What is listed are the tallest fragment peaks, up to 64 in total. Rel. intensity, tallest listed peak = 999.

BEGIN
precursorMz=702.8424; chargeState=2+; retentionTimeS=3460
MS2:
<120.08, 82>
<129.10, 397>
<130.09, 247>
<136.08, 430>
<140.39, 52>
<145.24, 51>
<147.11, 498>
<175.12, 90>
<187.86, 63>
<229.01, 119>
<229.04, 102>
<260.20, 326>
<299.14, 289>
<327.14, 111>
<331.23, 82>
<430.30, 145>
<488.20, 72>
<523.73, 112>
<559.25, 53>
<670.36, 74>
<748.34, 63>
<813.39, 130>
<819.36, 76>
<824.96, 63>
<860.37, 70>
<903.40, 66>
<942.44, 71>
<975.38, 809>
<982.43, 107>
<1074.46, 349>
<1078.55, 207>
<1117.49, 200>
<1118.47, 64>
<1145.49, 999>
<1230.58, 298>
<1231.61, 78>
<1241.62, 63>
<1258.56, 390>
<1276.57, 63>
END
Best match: YYFDRDDVALK
Match probability: 99%
Chemical formula: C65H93N15O20
Monoisotopic mass: 1403.6721 Da
Precursor mass error: -1.3 ppm
Protein match: Ferritin heavy chain (FTH1, P02794)
Species: Homo sapiens
Measured neutral mass: 1403.670 Da
Specificity: one end was not made by the enzyme
Order taken from the database: F3-D6
What each peak is: 1145.49 [b9], 975.38 [b7], 147.11 [y1], 136.08 [immonium Y], 129.10 [y1-H2O], 1258.56 [b10], 1074.46 [b8], 260.20 [y2], 1230.58 [a10], 299.14 [a2], 130.09 [y1-NH3], 1078.55 [y9], 1117.49 [a9], 430.30 [y4], 327.14 [b2], 331.23 [y3], 120.08 [immonium F], 488.20 [b7(2+)], 860.37 [b6], 1241.62 [y10]

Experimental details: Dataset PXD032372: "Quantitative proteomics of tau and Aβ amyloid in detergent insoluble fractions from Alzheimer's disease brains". Taxonomy: Homo sapiens. The protease used was trypsin. Tandem mass spectra were obtained on Orbitrap Eclipse by means of HCD fragmentation.